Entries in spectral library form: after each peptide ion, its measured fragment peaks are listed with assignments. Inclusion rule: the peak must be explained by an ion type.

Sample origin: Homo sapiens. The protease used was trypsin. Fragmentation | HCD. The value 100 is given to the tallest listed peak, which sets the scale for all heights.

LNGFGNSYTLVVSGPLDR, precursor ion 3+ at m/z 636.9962
  120.081/4% (Imm-F)
  136.075/9% (Imm-Y)
  159.112/2% (int. VS-CO)
  171.149/6% (int. VV-CO)
  175.119/22% (y1)
  185.164/3% (int. LV-CO)
  187.107/4% (int. VS)
  187.143/3% (int. TL-CO)
  199.144/4% (int. VV)
  200.138/3% (a2)
  211.107/3% (b2-NH3)
  213.160/3% (int. LV)
  215.139/4% (int. TL)
  228.133/8% (b2)
  250.644/8% (y4++)
  285.156/3% (b3)
  290.146/2% (y2)
  403.229/2% (y3)
  483.255/3% (y4-NH3)
  500.282/25% (y4)
  540.277/3% (y5-NH3)
  557.303/60% (y5)
  626.326/3% (y6-H2O)
  627.305/3% (y6-NH3)
  644.334/100% (y6)
  672.309/2% (b7-H2O)
  673.294/4% (b7-NH3)
  690.321/3% (b7)
  725.389/2% (y7-H2O)
  743.402/72% (y7)
  836.362/2% (b8-NH3)
  842.471/25% (y8)
  936.419/17% (b9-H2O)
  954.428/7% (b9)
  1049.503/7% (b10-H2O)
  1050.495/10% (b10-NH3)
  1056.604/4% (y10)
  1067.514/8% (b10)
  1149.565/3% (b11-NH3)
  1166.584/3% (b11)
Confidence in the match: near certain, 99%